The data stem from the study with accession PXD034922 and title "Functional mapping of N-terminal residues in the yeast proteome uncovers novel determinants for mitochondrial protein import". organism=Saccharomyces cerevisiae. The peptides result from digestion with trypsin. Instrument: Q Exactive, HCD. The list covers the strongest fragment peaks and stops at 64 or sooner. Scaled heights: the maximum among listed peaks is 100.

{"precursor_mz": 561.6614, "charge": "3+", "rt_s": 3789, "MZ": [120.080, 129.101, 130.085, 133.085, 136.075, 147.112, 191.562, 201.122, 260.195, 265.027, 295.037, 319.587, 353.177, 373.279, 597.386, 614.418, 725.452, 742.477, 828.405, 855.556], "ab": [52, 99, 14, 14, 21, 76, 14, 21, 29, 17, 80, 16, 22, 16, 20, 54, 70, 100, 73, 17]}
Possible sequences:
1. IKDIDDQIQQLLLK, 90%
PTMs: none
Monoisotopic mass: 1681.9614 Da
Intensity explained: 69%
Protein: Structural maintenance of chromosomes protein 5 (SMC5, Q08204)
Position in protein: 744-757
Taxon: Saccharomyces cerevisiae
Measured neutral mass: 1681.962 Da
Explained peaks:
147.11,y1
260.20,y2
373.28,y3
614.42,y5
742.48,y6
855.56,y7
828.41,b7
129.10,y1-18
130.09,y1-17
597.39,y5-17
725.45,y6-17